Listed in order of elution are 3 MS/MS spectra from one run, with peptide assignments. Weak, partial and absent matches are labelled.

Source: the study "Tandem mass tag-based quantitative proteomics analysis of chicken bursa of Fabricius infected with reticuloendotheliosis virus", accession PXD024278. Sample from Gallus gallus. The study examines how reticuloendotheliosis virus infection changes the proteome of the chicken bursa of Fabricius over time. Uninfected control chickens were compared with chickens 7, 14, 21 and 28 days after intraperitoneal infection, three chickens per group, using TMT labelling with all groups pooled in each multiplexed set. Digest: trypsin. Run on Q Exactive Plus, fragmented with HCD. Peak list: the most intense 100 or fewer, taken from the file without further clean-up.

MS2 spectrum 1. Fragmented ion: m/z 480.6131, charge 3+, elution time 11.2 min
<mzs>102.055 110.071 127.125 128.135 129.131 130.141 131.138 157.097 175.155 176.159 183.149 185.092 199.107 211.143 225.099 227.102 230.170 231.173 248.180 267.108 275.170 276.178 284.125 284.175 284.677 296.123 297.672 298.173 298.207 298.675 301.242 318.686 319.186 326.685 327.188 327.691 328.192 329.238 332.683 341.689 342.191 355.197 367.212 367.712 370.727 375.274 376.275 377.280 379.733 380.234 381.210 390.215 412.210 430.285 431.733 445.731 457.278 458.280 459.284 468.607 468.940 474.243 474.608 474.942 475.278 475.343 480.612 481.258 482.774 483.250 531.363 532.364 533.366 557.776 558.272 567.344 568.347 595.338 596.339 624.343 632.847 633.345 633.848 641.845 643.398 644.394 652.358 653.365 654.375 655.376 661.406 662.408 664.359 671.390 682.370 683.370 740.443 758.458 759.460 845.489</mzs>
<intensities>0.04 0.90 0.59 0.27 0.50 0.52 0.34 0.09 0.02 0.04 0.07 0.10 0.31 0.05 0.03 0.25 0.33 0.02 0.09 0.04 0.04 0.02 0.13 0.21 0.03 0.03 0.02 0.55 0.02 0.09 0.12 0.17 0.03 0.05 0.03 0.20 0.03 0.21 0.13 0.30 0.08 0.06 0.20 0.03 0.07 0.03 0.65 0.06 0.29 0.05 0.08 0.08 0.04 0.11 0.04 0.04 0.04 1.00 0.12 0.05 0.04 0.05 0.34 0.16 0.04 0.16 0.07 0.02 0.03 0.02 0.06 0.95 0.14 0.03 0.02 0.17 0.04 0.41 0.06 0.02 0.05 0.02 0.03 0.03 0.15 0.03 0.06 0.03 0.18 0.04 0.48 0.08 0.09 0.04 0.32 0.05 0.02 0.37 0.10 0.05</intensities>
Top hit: (+229.16)-VEHSPEGVK(+229.16) - 99%
Mods: a TMT 6/10/11-plex tag on the N-terminus and a TMT 6/10/11-plex tag on K9
Formula: C58[13C]8H108N14[15N]2O19
Mass error: -0.8 ppm
Bond coverage: 8 of 8
Fragment assignments: b2 = 458.280, y3 = 532.364, imm H = 110.071, y1 = 376.275, reporter ion = 127.125, b3++ = 298.173, reporter ion = 130.141, reporter ion = 129.131, y4 = 661.406, b3 = 595.338, y5 = 758.458, reporter ion = 131.138, p-H2O+++ = 474.608, intact tag = 230.170, b4 = 682.370, internal PE-CO = 199.107, b4++ = 341.689, y5++ = 379.733, reporter ion = 128.135, internal PE = 227.102, b1 = 329.238, a4 = 654.375, a3 = 567.344, p-H2O+++ M+1 = 474.942, y2 = 475.343, y4-H2O = 643.398, y3 M+1 = 533.366, b4-H2O++ = 332.683, internal PEG = 284.125, a1 = 301.242, b2 M+1 = 459.284, a2 = 430.285, y5 M+1 = 759.460, internal SP = 185.092, b3++ M+1 = 298.675, internal GV = 157.097, b4-H2O = 664.359, b5++ = 390.215, y4 M+1 = 662.408, b5-H2O++ = 381.210, b4++ M+1 = 342.191, y5-H2O++ = 370.727, p+++ = 480.612, y1 M+1 = 377.280, b3 M+1 = 596.339, y5++ M+1 = 380.234, b7-H2O++ = 474.243, b4 M+1 = 683.370, y6 = 845.489, a4 M+1 = 655.376, p-H2O+++ M+2 = 475.278, b6-H2O++ = 445.731, internal EH = 267.108, a3 M+1 = 568.347, imm E = 102.055, y7-H2O++ = 482.774, internal HS = 225.099, b7++ = 483.250, y5-H2O = 740.443, intact tag M+1 = 231.173

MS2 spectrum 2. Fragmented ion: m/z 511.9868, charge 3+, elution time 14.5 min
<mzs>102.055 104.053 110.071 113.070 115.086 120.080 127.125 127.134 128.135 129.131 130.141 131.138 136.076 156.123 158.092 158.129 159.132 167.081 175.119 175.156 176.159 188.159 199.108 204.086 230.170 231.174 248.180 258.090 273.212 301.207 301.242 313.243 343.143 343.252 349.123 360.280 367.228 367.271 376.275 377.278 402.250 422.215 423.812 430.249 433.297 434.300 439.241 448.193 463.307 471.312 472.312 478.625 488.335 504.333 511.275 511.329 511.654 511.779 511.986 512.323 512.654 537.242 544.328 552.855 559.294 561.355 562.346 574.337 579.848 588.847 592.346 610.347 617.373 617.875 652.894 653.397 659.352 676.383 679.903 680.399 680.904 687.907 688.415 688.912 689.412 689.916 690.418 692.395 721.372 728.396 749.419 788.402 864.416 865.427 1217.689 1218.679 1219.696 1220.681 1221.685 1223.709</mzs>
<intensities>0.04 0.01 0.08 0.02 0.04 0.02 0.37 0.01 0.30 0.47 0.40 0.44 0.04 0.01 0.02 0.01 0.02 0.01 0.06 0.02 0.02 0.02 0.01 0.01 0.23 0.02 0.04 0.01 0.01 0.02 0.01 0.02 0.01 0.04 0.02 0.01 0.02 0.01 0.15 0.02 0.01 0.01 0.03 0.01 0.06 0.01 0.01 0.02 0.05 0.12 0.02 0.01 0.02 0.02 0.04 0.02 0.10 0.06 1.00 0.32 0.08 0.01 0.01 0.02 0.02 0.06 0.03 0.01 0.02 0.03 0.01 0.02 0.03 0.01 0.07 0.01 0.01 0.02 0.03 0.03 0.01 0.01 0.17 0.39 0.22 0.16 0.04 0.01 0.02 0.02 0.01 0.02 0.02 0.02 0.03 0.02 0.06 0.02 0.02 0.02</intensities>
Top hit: (+229.16)-AEEELK(+229.16)K(+229.16) - 80% or (+229.16)-AEEEIK(+229.16)K(+229.16) - 10%
Leucine and isoleucine cannot be told apart here.
Fragment assignments, taking the likeliest candidate: p+++ = 511.986, reporter ion = 129.131, reporter ion = 131.138, reporter ion = 130.141, reporter ion = 127.125, p+++ M+1 = 512.323, reporter ion = 128.135, intact tag = 230.170, y1 = 376.275, p+++ M+2 = 512.654, imm E = 102.055, y3++ = 423.812, y6++ = 617.373, y1 M+1 = 377.278, intact tag M+1 = 231.174, b1 = 301.207, y5++ = 552.855, b3 = 559.294, b6++ = 579.848, y4++ = 488.335, y2++ = 367.271, y6++ M+1 = 617.875, a1 = 273.212, reporter ion = 127.134, b2 = 430.249, a2 = 402.250

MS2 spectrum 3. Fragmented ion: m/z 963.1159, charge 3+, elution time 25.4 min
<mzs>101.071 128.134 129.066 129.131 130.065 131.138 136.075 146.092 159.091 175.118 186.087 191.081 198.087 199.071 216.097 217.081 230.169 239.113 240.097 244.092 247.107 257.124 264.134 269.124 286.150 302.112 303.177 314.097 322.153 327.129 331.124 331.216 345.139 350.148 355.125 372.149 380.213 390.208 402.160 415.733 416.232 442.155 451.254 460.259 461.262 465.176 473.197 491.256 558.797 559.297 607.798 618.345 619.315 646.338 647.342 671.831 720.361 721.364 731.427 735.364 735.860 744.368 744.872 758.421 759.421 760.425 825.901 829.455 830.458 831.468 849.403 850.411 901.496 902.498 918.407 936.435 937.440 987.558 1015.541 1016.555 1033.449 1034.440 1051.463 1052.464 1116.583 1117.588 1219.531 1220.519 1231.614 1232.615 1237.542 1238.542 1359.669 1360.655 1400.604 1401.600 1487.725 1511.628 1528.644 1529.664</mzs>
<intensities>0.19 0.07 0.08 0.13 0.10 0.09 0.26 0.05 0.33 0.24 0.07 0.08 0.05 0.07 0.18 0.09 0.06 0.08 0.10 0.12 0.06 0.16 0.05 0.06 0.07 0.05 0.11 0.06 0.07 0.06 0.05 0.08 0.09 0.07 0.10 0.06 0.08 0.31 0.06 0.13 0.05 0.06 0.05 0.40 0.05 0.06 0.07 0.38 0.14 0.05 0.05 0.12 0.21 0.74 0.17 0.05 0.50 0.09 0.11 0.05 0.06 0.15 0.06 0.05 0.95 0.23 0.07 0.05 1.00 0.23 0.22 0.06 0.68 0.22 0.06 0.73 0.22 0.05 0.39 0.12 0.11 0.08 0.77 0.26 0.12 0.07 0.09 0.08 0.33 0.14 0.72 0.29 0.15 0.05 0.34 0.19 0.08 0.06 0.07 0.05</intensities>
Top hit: (+229.16)-TEWIAANTDQQYWDSETQTSQR - 99%
Mods: a TMT 6/10/11-plex tag on the N-terminus
Formula: C121[13C]4H184N33[15N]O45
Mass error: -0.0 ppm
Bond coverage: 21 of 21
Fragment assignments: b5 = 830.458, b4 = 759.421, y9 = 1051.463, b3 = 646.338, y8 = 936.435, y10 = 1237.542, b6 = 901.496, y6 = 720.361, b2 = 460.259, b7 = 1015.541, y4 = 491.256, y11 = 1400.604, imm W = 159.091, b9 = 1231.614, y3 = 390.208, y10 M+1 = 1238.542, imm Y = 136.075, y9 M+1 = 1052.464, y1 = 175.118, b5 M+1 = 831.468, b4 M+1 = 760.425, y7 = 849.403, b6 M+1 = 902.498, y8 M+1 = 937.440, y5 = 619.315, imm Q = 101.071, y11 M+1 = 1401.600, internal NT = 216.097, b3 M+1 = 647.342, internal QQ = 257.124, b10 = 1359.669, b9 M+1 = 1232.615, reporter ion = 129.131, internal DQ = 244.092, b8 = 1116.583, a3 = 618.345, a4 = 731.427, y2 = 303.177, y9-H2O = 1033.449, y6 M+1 = 721.364, internal TDQ = 345.139, internal TD = 217.081, y10-H2O = 1219.531, reporter ion = 131.138, y9-NH3 = 1034.440, b1 = 331.216, b11 = 1487.725, y10-NH3 = 1220.519, internal TDQQ = 473.197, internal YW = 350.148, b8 M+1 = 1117.588, internal TD-H2O = 199.071, internal AN = 186.087, reporter ion = 128.134, y2-NH3 = 286.150, internal YW-CO = 322.153, internal ANTD = 402.160, intact tag = 230.169, internal DQQ = 372.149, internal YWD = 465.176, internal TDQ-H2O = 327.129, y12-NH3 = 1511.628, y7 M+1 = 850.411, internal WD = 302.112, internal NT-H2O = 198.087, b2 M+1 = 461.262, internal NTD = 331.124